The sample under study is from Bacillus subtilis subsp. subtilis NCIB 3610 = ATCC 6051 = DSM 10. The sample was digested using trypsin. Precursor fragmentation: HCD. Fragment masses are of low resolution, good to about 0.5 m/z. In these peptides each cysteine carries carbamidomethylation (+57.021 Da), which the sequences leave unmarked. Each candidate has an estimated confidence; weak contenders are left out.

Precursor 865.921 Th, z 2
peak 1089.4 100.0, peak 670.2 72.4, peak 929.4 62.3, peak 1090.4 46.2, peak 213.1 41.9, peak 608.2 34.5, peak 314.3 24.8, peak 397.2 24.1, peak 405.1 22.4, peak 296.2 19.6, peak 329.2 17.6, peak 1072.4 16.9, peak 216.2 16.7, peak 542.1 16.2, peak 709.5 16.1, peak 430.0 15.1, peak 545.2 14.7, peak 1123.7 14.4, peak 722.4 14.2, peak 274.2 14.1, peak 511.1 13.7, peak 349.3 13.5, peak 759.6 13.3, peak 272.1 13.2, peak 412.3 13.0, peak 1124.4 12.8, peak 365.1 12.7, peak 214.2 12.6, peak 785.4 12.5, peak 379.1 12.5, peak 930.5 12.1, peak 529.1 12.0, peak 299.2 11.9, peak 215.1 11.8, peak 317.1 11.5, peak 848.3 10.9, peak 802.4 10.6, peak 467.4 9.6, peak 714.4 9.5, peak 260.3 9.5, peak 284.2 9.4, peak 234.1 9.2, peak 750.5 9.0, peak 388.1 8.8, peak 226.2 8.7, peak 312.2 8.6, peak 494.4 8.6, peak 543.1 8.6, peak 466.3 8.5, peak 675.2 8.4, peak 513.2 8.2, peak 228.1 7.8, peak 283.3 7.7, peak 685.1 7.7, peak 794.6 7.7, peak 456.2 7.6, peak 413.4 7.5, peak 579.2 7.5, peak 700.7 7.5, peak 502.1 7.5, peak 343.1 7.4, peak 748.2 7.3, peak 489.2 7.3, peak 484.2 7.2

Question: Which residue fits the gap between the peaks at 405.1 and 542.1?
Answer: Gap of 137.0 observed, consistent with residue mass 137.1 for histidine (H).

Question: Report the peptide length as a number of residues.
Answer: Number of residues: 15.

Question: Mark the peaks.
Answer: [(274.2, "y2"), (405.1, "y3"), (542.1, "y4"), (670.2, "y5"), (785.4, "y6"), (929.4, "y8"), (1089.4, "y9"), (545.2, "y9²⁺"), (709.5, "y12²⁺"), (213.1, "b2"), (314.3, "b3"), (529.1, "b5"), (802.4, "b7"), (388.1, "y3-NH3"), (456.2, "y8-H2O²⁺"), (1072.4, "y9-NH3"), (296.2, "b3-H2O"), (397.2, "b4-H2O"), (511.1, "b5-H2O"), (930.5, "y8+i"), (1090.4, "y9+i")]

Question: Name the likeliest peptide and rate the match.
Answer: VITTNICGSDQHMVR (0.99)